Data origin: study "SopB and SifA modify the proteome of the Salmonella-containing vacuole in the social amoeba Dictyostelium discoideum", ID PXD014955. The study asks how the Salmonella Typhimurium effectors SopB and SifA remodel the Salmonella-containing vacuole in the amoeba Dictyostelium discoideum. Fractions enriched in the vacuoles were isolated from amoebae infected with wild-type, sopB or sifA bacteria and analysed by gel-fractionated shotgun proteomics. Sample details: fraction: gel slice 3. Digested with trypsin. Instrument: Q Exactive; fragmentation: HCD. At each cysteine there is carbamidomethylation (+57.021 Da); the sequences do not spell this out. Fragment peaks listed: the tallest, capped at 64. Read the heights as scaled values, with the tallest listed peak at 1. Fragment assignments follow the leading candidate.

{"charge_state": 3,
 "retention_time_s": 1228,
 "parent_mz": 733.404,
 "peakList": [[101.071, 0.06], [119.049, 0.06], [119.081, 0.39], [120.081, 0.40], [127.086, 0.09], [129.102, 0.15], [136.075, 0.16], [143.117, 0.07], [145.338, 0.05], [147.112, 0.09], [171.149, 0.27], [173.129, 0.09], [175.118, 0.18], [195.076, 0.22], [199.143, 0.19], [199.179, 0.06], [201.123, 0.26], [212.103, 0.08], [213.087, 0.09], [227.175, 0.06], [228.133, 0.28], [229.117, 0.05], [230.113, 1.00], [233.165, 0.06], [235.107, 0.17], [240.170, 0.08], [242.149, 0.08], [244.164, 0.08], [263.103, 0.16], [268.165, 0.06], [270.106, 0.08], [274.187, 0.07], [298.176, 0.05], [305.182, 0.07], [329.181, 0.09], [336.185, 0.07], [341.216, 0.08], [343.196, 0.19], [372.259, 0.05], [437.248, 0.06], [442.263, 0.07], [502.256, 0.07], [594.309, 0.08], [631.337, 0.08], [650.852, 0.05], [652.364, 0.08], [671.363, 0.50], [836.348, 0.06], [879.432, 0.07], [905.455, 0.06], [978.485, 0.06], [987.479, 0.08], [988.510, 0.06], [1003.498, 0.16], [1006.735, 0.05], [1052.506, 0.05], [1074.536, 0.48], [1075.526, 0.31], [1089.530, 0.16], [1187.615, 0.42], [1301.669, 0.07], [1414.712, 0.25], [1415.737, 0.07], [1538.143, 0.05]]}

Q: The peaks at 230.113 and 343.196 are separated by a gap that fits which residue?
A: Taking the difference yields 113.083, in agreement with leucine or isoleucine (L/I), residue mass 113.084.

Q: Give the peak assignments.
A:
- y1, 175.118
- y2, 274.187
- y3, 437.248
- y5^2, 336.185
- y9, 1074.536
- y10, 1187.615
- y10^2, 594.309
- y11^2, 650.852
- b2, 230.113
- b3, 343.196
- b6, 671.363
- b2-H2O, 212.103
- b2-NH3, 213.087
- int. LQS, 329.181
- int. LIN, 341.216
- int. LQSL, 442.263
- immonium Q, 101.071
- immonium Y, 136.075

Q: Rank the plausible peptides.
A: TQLQSLINILSSTQPHYVR (very high, 99%)

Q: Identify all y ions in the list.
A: y1, y2, y3, y5, y9, y10 and y11.

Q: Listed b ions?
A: b2, b3 and b6.

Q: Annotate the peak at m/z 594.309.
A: The annotation at m/z 594.309 is y10^2, which stands for the last 10 residues (LSSTQPHYVR), charge 2+.

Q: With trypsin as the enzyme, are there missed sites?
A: Zero.